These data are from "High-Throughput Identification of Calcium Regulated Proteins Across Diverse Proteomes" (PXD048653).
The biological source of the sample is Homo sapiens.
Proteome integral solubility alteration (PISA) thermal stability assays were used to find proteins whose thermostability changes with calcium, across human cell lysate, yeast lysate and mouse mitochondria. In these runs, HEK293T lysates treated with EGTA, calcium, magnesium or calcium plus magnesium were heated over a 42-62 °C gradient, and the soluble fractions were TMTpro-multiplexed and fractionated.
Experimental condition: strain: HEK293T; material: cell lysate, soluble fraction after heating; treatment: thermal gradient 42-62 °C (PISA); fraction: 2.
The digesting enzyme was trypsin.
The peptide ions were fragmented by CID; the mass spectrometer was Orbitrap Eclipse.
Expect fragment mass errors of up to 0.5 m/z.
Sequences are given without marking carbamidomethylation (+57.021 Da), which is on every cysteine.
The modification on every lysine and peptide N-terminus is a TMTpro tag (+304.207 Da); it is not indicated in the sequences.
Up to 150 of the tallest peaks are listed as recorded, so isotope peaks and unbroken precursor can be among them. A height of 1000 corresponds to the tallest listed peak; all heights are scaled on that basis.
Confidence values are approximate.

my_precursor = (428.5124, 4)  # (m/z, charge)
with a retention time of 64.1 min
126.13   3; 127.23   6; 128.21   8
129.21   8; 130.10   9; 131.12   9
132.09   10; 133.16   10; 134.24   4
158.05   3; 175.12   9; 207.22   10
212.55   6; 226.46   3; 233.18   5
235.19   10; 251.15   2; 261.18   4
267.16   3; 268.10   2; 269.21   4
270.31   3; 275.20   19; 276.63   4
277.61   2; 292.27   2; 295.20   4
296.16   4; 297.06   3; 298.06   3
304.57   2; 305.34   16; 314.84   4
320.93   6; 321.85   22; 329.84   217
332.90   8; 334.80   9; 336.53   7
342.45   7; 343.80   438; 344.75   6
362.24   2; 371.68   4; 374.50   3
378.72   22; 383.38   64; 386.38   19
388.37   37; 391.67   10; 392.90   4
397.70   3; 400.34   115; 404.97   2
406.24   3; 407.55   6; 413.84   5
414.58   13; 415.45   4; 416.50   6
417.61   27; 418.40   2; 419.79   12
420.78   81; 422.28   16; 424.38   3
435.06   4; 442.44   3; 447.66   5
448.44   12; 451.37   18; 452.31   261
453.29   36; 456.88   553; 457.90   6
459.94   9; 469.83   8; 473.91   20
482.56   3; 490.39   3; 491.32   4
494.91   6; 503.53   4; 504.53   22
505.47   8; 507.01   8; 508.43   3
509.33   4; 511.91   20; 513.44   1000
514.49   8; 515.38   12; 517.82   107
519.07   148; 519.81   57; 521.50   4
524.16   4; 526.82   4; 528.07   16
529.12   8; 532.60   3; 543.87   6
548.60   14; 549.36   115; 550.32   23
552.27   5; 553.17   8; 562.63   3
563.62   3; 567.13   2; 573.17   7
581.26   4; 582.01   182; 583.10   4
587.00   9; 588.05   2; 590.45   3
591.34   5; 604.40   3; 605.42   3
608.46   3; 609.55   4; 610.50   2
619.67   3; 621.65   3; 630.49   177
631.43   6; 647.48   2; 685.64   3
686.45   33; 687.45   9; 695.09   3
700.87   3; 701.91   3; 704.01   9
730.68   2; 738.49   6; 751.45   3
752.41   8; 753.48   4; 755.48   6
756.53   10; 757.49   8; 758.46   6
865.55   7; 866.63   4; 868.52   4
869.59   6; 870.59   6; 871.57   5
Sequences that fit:
#1 FPHLFTGKR (99%)
Calculated mass: 1710.0226 Da | Explained intensity: 70% | Bond coverage: 5 of 8 | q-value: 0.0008 | Residues whose order the peaks leave open: T6-R9
Assigned peaks:
513.44 → y6++
456.88 → y5++
343.80 → b3++
452.31 → b1
582.01 → y7++
630.49 → y8++
549.36 → b2
400.34 → b4++
420.78 → y8+++
383.38 → y4++
388.37 → y7+++
453.29 → b1 isotope
686.45 → b3
550.32 → b2 isotope
504.53 → y6-H2O++
687.45 → b3 isotope